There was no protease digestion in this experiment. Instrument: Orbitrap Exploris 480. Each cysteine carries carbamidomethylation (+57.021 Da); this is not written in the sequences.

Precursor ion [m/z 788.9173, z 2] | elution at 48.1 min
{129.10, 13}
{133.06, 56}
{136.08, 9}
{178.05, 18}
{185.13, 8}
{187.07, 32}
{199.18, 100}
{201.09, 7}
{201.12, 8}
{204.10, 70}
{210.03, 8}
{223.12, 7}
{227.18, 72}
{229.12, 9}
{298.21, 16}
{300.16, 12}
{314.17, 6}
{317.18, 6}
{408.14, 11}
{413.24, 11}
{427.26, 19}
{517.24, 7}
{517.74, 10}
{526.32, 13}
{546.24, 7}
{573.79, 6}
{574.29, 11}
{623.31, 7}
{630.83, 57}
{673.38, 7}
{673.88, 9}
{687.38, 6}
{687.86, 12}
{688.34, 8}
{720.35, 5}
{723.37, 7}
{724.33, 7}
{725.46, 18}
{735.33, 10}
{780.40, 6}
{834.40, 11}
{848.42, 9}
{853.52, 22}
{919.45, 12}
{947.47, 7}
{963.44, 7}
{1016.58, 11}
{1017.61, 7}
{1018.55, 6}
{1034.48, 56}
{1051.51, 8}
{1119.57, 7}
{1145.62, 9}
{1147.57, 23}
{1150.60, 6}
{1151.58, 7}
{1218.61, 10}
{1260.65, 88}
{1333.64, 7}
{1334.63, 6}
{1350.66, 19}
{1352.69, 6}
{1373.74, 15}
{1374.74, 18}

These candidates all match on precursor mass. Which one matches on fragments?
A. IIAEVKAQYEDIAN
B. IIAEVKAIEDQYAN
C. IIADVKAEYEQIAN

(A)

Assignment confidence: secure, 99%
Interpreted peaks: 133.06: y1; 204.10: y2; 317.18: y3; 1051.51: y9; 1350.66: y12; 227.18: b2; 298.21: b3; 427.26: b4; 526.32: b5; 725.46: b7; 853.52: b8; 1016.58: b9; 1145.62: b10; 1260.65: b11; 630.83: b11^2; 1373.74: b12; 187.07: y2-NH3; 300.16: y3-NH3; 1034.48: y9-NH3; 1333.64: y12-NH3; 723.37: y13-H2O^2; 199.18: a2; 780.40: precursor-NH3^2; 185.13: IA internal; 201.09: AE internal; 201.12: EV-CO internal; 229.12: EV internal; 314.17: IAE internal; 408.14: YED internal; 413.24: IAEV internal; 136.08: immonium Y; 1374.74: b12 13C